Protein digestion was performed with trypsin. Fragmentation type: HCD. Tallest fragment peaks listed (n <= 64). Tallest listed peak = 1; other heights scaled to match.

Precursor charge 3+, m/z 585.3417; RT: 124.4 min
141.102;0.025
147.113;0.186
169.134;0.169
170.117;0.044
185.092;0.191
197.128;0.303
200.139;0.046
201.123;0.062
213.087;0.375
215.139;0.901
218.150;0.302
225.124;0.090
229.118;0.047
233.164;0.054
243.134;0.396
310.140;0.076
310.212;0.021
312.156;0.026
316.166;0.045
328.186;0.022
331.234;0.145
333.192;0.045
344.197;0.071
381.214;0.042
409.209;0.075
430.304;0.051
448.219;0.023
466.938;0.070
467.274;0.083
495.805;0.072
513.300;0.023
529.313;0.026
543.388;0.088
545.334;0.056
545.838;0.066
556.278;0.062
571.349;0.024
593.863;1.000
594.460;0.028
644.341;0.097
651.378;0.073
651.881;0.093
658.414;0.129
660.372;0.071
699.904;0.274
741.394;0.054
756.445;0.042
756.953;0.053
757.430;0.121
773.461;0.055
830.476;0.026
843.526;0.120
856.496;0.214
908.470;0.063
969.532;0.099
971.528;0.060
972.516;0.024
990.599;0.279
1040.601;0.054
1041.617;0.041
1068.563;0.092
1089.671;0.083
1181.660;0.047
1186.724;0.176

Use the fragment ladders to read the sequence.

Neutral precursor mass: 1753.003 Da, from m/z 585.3417 at charge 3+.

We read the y series from the C-terminus, starting from water plus a proton (19.018):
y1 147.113: +128.095 = K
y2 218.150: +71.037 = A
y3 331.234: +113.084 = L/I
y4 430.304: +99.070 = V
y5 543.388: +113.084 = L/I
y6 658.414: +115.026 = D
y7 843.526: +185.112 = K(+57.02)
y8 990.599: +147.073 = F
y9 1089.671: +99.072 = V
y10 1186.724: +97.053 = P
Step from the last y ion to MH+: 567.29 = unidentified residues

What the steps support is [gap 567.29]PVFK(+57.02)DLVLAK; they leave the rest open. L = Leu or Ile.

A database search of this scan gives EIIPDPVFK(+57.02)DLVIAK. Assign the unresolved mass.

- EIIPD: calculated 567.290, observed 567.29
Calculated mass 1753.003 Da; observed 1753.003 Da.

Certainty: 90%
Fragment assignments: 147.113 is y1, 169.134 is internal-PV-CO, 185.092 is internal-PD-CO, 197.128 is internal-PV, 200.139 is y2-H2O, 201.123 is y2-NH3, 213.087 is internal-PD, 215.139 is a2, 218.150 is y2, 225.124 is b2-H2O, 229.118 is internal-DL, 243.134 is b2, 310.140 is internal-PDP, 312.156 is internal-DPV, 328.186 is internal-DLV, 331.234 is y3, 333.192 is internal-FK(+57.02), 344.197 is internal-PVF, 409.209 is internal-PDPV, 430.304 is y4, 448.219 is internal-FK(+57.02)D, 466.938 is y12+++, 467.274 is y12+++ M+1, 495.805 is y8++, 513.300 is internal-K(+57.02)DLV, 529.313 is internal-PVFK(+57.02), 543.388 is y5, 545.334 is y9++, 545.838 is y9++ M+1, 556.278 is internal-PDPVF, 593.863 is y10++, 644.341 is internal-PVFK(+57.02)D, 651.378 is y11++, 651.881 is y11++ M+1, 658.414 is y6, 699.904 is y12++, 741.394 is internal-PDPVFK(+57.02), 756.445 is y13++, 756.953 is y13++ M+1, 757.430 is internal-PVFK(+57.02)DL, 843.526 is y7, 990.599 is y8, 1089.671 is y9, 1186.724 is y10